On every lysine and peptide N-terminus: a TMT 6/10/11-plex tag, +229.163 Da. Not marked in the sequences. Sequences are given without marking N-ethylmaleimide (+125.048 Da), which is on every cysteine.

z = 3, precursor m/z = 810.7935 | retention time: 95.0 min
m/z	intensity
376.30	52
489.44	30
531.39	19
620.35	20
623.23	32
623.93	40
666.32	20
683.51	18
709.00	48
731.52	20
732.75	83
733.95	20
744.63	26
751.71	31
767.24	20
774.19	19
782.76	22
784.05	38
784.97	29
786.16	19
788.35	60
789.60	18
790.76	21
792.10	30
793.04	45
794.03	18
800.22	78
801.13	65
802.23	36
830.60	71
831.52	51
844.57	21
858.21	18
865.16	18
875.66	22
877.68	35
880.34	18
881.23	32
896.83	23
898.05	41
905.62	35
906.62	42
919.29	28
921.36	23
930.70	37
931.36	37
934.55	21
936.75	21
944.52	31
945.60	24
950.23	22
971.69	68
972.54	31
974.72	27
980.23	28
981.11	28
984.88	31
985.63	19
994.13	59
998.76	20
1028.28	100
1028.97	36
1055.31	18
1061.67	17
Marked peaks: [(376.30, "y1+"), (489.44, "y2+"), (620.35, "y3+"), (830.60, "y5+"), (944.52, "y6+"), (994.13, "y15++"), (531.39, "b3+"), (623.23, "b9++"), (971.69, "b15++"), (1028.28, "b16++"), (792.10, "b12-H2O++"), (945.60, "y6+ isotope")]
Assignment: TISPQNM[Oxidation]DILQNPLMIK
Estimated confidence: 90%
Modifications: oxidation on M7 | Precursor mass error: +6.5 ppm | Cleavages seen: 8 of 16 | Source protein: Alpha-N-acetylgalactosaminidase (Naga, Q9QWR8) | Position in protein: 288-304 | Taxon: Mus musculus

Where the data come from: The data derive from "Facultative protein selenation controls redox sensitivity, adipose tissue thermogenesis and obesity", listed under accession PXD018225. The sample under study is from Mus musculus. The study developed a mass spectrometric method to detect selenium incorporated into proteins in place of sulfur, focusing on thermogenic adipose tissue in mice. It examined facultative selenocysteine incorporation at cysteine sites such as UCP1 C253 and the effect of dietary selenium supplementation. Protease used: trypsin. Fragmentation was carried out by CID, with LTQ Orbitrap Velos as the instrument. The fragment scans are low resolution (about ±0.5 m/z).